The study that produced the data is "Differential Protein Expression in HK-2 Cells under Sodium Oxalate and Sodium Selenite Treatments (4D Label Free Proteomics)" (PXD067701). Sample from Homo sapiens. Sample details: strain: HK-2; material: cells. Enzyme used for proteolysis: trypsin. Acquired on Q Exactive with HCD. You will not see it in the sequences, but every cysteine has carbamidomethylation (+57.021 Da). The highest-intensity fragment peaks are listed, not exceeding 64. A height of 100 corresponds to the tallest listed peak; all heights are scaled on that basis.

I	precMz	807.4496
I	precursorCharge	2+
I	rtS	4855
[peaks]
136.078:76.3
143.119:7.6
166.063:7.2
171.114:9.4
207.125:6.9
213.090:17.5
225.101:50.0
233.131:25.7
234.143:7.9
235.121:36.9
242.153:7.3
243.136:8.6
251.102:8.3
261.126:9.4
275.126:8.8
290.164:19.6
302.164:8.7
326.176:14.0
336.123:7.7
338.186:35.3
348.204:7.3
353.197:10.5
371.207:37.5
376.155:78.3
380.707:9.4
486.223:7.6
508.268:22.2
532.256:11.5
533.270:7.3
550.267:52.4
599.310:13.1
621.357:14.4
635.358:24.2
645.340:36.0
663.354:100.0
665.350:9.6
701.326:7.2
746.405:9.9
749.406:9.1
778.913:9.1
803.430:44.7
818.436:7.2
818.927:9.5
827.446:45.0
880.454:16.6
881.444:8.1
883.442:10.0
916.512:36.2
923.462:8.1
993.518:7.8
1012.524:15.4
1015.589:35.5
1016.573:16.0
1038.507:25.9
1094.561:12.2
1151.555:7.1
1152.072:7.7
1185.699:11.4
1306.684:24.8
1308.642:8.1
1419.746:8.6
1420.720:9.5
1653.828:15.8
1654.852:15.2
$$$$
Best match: AVEEGIVLGGGCALLR (confidence 90%)
Mods: only the fixed ones; Chemical formula: C69H120N20O22S; Explained intensity: 14%; From protein: 60 kDa heat shock protein, mitochondrial (HSPD1, P10809); Position in protein: 431-446; Protein's organism: Homo sapiens; Measured neutral mass: 1612.885 Da; Cleavage: one end was not made by the enzyme
Ions assigned: 803.430 is y8, 916.512 is y9, 1015.589 is y10, 599.310 is b6, 1185.699 is y12, 746.405 is y7, 171.114 is b2, 486.223 is b5, 143.119 is a2